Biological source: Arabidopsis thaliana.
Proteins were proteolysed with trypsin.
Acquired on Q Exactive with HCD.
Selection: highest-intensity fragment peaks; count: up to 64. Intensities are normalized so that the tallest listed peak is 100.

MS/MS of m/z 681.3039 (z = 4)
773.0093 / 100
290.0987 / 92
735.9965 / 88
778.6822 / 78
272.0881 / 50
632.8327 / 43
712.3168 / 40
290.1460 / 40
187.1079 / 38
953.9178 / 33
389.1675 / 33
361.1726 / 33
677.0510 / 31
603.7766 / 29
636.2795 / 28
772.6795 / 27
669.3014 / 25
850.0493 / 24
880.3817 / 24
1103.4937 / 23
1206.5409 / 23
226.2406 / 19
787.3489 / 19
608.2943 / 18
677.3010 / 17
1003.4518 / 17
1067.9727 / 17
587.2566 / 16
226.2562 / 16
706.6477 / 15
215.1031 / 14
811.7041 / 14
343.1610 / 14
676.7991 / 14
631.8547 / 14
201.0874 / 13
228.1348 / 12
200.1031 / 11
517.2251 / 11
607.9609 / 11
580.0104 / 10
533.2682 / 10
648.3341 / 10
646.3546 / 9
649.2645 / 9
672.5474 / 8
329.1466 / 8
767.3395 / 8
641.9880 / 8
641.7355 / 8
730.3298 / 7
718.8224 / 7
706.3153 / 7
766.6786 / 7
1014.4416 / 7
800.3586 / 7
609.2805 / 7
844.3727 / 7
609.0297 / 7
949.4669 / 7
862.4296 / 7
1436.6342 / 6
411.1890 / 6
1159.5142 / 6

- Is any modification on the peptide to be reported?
  Affirmative: carbamidomethylation on C16.

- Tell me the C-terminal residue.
  It is arginine (R).

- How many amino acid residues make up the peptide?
  The peptide is 24 residues long.

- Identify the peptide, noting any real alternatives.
  SSDVQAEVFGEHTEPC[Carbamidomethyl]SSEIKDDR
Estimated confidence: very high
Alternatives: -

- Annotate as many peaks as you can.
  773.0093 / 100 ?
290.0987 / 92 b3
735.9965 / 88 y19(3+)
778.6822 / 78 y20(3+)
272.0881 / 50 b3-H2O
632.8327 / 43 ?
712.3168 / 40 y18(3+)
290.1460 / 40 y2
187.1079 / 38 internal DV-CO
953.9178 / 33 y16(2+)
389.1675 / 33 b4
361.1726 / 33 a4
677.0510 / 31 precursor-NH3(4+)
603.7766 / 29 y10(2+)
636.2795 / 28 y16(3+)
772.6795 / 27 ?
669.3014 / 25 y17(3+)
850.0493 / 24 y22(3+)
880.3817 / 24 y15(2+)
1103.4937 / 23 y19(2+)
1206.5409 / 23 y10
226.2406 / 19 ?
787.3489 / 19 y13(2+)
608.2943 / 18 ?
677.3010 / 17 precursor-NH3(4+) M+1
1003.4518 / 17 y17(2+)
1067.9727 / 17 y18(2+)
587.2566 / 16 y15(3+)
226.2562 / 16 ?
706.6477 / 15 ?
215.1031 / 14 internal DV
811.7041 / 14 ?
343.1610 / 14 internal DVQ
676.7991 / 14 precursor-H2O(4+)
631.8547 / 14 ?
201.0874 / 13 internal AE
228.1348 / 12 internal VQ
200.1031 / 11 internal QA
517.2251 / 11 b5
607.9609 / 11 ?
580.0104 / 10 ?
533.2682 / 10 y4
648.3341 / 10 ?
646.3546 / 9 y5
649.2645 / 9 ?
672.5474 / 8 ?
329.1466 / 8 internal QAE
767.3395 / 8 ?
641.9880 / 8 ?
641.7355 / 8 ?
730.3298 / 7 ?
718.8224 / 7 y12(2+)
706.3153 / 7 ?
766.6786 / 7 ?
1014.4416 / 7 ?
800.3586 / 7 ?
609.2805 / 7 y21(4+) M+1
844.3727 / 7 ?
609.0297 / 7 y21(4+)
949.4669 / 7 y8
862.4296 / 7 y7
1436.6342 / 6 y12
411.1890 / 6 ?
1159.5142 / 6 b21(2+)